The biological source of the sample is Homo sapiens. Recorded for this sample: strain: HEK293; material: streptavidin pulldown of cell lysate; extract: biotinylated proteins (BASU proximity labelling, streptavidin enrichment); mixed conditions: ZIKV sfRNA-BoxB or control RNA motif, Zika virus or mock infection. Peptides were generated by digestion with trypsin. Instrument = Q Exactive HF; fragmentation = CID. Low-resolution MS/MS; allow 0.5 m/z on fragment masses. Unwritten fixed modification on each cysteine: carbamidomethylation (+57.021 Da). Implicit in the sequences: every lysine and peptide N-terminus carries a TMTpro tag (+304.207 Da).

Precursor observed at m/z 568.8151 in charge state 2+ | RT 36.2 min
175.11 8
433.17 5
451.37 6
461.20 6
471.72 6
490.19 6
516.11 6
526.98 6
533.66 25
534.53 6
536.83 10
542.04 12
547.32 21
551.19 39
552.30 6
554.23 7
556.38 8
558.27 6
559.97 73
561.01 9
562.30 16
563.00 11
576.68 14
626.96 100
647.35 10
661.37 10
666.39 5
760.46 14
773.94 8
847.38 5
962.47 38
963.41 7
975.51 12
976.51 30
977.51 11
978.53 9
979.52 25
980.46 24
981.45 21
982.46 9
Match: QEVVSDR
Chance of being right: 95%
Formula: C41[13C]7H82N12[15N]2O17
Theoretical neutral mass: 1135.6158 Da
Precursor mass error: -0.1 ppm
Source protein: Centrosomal protein of 128 kDa (CEP128, Q6ZU80)
Position in protein: 213-219
Organism: Homo sapiens
Residues whose order the peaks leave open: none
Labelled peaks: 175.11 [y1], 433.17 [b1], 558.27 [y5-17], 559.97 [prec-18^2], 562.30 [b2], 661.37 [b3], 760.46 [b4], 847.38 [b5], 962.47 [b6], 963.41 [b6 isotope]